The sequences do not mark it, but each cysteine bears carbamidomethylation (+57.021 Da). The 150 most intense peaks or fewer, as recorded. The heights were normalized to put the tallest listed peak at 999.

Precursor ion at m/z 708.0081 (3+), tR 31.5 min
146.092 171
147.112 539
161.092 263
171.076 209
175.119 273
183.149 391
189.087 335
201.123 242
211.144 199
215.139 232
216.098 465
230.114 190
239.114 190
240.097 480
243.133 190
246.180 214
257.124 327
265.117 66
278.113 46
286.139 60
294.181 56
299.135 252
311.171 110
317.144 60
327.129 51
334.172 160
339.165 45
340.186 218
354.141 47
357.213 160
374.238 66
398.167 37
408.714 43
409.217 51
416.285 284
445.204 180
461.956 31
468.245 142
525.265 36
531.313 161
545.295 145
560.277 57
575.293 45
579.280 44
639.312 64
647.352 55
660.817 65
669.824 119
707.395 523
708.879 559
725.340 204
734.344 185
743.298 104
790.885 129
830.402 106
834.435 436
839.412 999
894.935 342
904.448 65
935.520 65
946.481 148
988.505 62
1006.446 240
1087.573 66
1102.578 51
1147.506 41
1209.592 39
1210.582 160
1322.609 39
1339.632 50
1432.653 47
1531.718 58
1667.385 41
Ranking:
1) TSQQPLEQCDFKEN[Deamidated]GLVK: 0.99
Elemental formula: C90H144N24O33S; Mass error: -1.1 ppm; Matched intensity: 57%; From protein: Cathelicidin-2 (CATHL2, P19660); Organism: Bos taurus; Measured neutral mass: 2121.002 Da
Fragment ions: 147.11 = y1+, 161.09 = a2+, 171.08 = b2-H2O+, 183.15 = int(PL-CO), 189.09 = b2+, 211.14 = int(PL), 215.14 = int(LE-CO), 216.10 = int(SQ), 243.13 = int(LE), 246.18 = y2+, 257.12 = int(QQ), 286.14 = int(N[Deamidated]GL), 299.14 = b3-H2O+, 317.14 = b3+, 340.19 = int(PLE), 416.29 = y4+, 445.20 = b4+, 468.25 = int(QPLE), 531.31 = y5+, 660.82 = y11-H2O++, 669.82 = y11++, 725.34 = y12-H2O++, 734.34 = y12++, 743.30 = int(PLEQCD), 790.89 = y13++, 830.40 = y14-H2O++, 839.41 = y14++, 894.94 = y15-NH3++, 935.52 = y8+, 1210.58 = y10+

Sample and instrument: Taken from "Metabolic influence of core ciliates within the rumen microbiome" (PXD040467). Sample organism: Bos taurus. Conditions of this sample: material: rumen fluid; extract: SDS lysate, in-gel tryptic digest. Digestion enzyme: trypsin. Recorded on Q Exactive HF.